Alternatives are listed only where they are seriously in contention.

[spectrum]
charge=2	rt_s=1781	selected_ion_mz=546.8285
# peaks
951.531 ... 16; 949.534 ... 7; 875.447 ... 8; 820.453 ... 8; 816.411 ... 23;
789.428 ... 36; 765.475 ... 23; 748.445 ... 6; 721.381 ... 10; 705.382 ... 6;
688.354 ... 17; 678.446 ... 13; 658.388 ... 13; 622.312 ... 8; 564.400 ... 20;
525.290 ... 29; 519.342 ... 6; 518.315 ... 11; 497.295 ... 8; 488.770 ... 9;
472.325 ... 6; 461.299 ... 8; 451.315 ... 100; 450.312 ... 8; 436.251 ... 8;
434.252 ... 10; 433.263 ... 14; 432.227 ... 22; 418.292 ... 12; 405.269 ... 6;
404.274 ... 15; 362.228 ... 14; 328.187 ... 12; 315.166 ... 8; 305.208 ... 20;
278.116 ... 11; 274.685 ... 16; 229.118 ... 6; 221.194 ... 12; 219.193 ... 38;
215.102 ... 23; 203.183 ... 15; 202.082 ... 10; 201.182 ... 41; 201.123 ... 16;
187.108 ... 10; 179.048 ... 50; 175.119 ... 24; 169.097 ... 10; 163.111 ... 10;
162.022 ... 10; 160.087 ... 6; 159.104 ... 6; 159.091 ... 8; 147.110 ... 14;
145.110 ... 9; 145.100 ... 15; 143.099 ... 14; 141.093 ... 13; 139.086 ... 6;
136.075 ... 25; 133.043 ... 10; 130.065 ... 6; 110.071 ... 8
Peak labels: 451.315 is y1, 564.400 is y2, 678.446 is y3, 765.475 is y4, 497.295 is y6^2, 215.102 is b2, 328.187 is b3, 748.445 is y4-NH3, 187.108 is a2, 315.166 is internal-ISN
Shortlist:
- VDISNIK[+304.2054] (confidence 99%)
Modifications: an iTRAQ 8-plex tag on K7; Formula: C41[13C]7H85N12[15N]O15; Monoisotopic mass: 1091.6493 Da; Mass error: -6.3 ppm; Share of listed intensity explained: 23%; From protein: transketolase (C7M84_021151, A0A423SA92); Organism: Penaeus vannamei; Neutral mass: 1091.642 Da

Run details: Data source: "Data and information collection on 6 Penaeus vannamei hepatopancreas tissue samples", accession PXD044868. The sample is from Penaeus vannamei. Sample conditions: material: hepatopancreas; treatment: white spot syndrome virus infection; time: 12 h post infection. Digestion was done with trypsin. The peptides were measured on Q Exactive HF.